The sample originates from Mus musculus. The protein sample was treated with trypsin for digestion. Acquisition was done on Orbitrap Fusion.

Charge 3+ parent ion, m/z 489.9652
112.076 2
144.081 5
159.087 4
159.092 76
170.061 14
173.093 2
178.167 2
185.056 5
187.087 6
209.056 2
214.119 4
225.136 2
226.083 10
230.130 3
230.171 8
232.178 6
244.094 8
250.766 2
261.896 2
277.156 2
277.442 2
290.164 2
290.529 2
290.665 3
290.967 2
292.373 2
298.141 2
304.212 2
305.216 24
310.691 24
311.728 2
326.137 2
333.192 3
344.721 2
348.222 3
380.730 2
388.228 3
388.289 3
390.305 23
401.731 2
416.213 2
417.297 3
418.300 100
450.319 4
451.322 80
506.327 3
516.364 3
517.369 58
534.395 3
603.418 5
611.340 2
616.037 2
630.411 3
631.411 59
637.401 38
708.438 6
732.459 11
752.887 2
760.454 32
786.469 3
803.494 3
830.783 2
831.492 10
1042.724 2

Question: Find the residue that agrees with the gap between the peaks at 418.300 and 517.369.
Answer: The gap comes to 99.069. The residue that fits is valine (V), residue mass 99.068.

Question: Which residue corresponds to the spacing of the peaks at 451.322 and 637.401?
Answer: The observed gap, 186.079, agrees with the residue mass of tryptophan (W), 186.079.

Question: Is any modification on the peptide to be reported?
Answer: Yes, a TMTpro tag on the N-terminus and a TMTpro tag on K7.

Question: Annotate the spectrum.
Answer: 451.322 -> y1 +K[+304.2071], 637.401 -> y2 +W, 708.438 -> y3 +A, 418.300 -> b1 +[+304.2071]-L, 517.369 -> b2 +V, 631.411 -> b3 +N, 760.454 -> b4 +E, 831.492 -> b5 +A, 310.691 -> y2-NH3^2, 390.305 -> a1, 603.418 -> a3, 732.459 -> a4, 803.494 -> a5, 214.119 -> internal VN, 226.083 -> internal NE-H2O, 244.094 -> internal NE, 159.092 -> imm. W, 305.216 -> tag ion

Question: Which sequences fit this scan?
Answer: [+304.2071]-LVNEAWK[+304.2071] - confident

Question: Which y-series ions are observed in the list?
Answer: y1, y2 and y3.

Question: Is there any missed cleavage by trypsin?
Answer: There are none.